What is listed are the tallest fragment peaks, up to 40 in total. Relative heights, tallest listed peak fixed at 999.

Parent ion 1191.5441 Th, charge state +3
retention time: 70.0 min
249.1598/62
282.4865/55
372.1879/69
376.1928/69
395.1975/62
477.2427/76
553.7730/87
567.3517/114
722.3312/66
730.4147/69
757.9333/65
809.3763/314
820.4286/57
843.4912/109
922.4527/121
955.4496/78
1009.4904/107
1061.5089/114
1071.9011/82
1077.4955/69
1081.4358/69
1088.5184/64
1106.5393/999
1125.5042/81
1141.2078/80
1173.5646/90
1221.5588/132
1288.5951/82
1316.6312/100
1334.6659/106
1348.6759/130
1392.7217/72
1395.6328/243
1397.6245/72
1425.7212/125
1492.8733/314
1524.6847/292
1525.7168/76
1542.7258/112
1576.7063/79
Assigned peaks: 376.19 is y3, 477.24 is y4, 722.33 is y7, 809.38 is y8, 922.45 is y9, 1009.49 is y10, 1106.54 is y11, 553.77 is y11++, 1221.56 is y12, 1395.63 is y14, 1524.68 is y15, 1576.71 is b13, 1088.52 is y11-H2O, 567.35 is internal PKDLI, 730.41 is internal PKDLIY
Possible peptides:
#1 EMPKDLIYINDEDPSSSIESSDPSLSSSATSNR via the M+1 peak - fairly confident
Mods: none
Calculated monoisotopic mass: 3570.6155 Da
Backbone bonds with an ion: 11 of 32
From protein: ETS-related transcription factor Elf-1 (ELF1, P32519)
Residues whose order the peaks leave open: E1-D13, P14-I18, S27-A29, S31-R33

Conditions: The sample was prepared from Homo sapiens. Sample conditions: clinical group: rheumatoid arthritis; material: CD4+ T cells; treatment: tocilizumab; time: 4 months; method: LC-MS/MS Q Exactive. Digestion of the proteins employed trypsin. Fragmentation by HCD.